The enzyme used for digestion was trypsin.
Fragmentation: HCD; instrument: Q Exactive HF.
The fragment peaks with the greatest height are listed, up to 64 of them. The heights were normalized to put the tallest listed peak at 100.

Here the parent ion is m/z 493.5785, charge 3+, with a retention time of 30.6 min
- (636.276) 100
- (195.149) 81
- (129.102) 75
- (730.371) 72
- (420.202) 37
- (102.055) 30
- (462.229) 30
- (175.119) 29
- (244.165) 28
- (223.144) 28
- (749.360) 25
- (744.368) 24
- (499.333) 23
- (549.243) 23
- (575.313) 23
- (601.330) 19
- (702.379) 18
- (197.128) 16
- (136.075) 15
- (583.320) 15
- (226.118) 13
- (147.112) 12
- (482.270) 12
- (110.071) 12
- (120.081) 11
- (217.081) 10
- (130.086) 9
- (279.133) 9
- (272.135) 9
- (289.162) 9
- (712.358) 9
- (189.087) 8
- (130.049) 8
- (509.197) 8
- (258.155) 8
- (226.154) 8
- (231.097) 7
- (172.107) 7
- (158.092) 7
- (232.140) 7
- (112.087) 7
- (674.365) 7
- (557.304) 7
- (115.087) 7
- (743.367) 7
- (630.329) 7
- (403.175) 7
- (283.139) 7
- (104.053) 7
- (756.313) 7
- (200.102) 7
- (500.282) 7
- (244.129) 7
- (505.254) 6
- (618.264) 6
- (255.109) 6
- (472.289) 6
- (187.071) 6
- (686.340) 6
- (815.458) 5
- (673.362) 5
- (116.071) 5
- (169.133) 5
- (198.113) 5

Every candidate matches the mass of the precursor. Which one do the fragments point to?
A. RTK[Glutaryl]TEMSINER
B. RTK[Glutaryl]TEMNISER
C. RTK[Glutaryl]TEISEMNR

C, sequence RTK[Glutaryl]TEISEMNR. Matched b and y ions stand at 6 for A, 6 for B and 10 for C.

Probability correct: 90%
Annotated peaks: y1 +R 175.119, y2 +N 289.162, y3 +M 420.202, y4 +E 549.243, y5 +S 636.276, y6 +I 749.360, b2 +RT 258.155, b3 +K[Glutaryl] 500.282, b4 +T 601.330, b5 +E 730.371, y1-NH3 158.092, y2-NH3 272.135, y3-NH3 403.175, y5-H2O 618.264, b3-H2O 482.270, b4-H2O 583.320, b5-H2O 712.358, a3 472.289, a5 702.379, E immonium 102.055, M immonium 104.053, R-NH3 immonium 112.087